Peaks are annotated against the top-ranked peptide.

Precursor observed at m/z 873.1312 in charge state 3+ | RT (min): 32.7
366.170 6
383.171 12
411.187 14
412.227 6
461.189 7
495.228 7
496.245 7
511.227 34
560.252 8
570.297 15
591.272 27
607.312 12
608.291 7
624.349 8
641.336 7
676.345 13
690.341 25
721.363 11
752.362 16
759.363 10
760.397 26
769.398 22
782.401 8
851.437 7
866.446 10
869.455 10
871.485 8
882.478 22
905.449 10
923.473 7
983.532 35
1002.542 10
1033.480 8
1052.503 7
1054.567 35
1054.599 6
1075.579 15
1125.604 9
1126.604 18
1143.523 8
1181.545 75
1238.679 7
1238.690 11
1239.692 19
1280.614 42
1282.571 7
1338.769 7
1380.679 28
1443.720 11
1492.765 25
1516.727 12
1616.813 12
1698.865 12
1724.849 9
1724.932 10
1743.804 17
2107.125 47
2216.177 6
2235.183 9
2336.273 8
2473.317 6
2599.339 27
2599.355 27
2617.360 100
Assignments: {"b3": 383.171, "y3": 412.227, "internal TTEE": 461.189, "b4": 511.227, "y5": 570.297, "b10 2+": 591.272, "b5": 608.291, "y6": 641.336, "b12 2+": 690.341, "b6": 721.363, "y7-NH3": 752.362, "y7": 769.398, "b14 2+": 782.401, "y8": 882.478, "b8-H2O": 905.449, "b8": 923.473, "y9": 983.532, "b9": 1052.503, "y10": 1054.567, "y11": 1125.604, "b10": 1181.545, "y12": 1238.690, "b11": 1280.614, "b13": 1492.765, "b15-H2O": 1616.813, "y20": 2107.125, "y21": 2235.183, "y22": 2336.273, "parent": 2617.360}
Rank 1: SH(+57.02)TQPITTEEVVIAATLQASAHQK
Match probability: 45%
Competing matches: (+57.02)-SHTQPITTEEVVIAATLQASAHQK 40%
Precursor neutral mass: 2616.372 Da

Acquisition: The specimen is from Mus musculus. The sample: material: bone marrow myeloma cells; treatment: immunoprecipitation with anti-YBX1 antibody; extract: YBX1 immunoprecipitate, in-gel trypsin digest. Digestion protease: trypsin. The instrument was Q Exactive HF, and the fragmentation method was CID.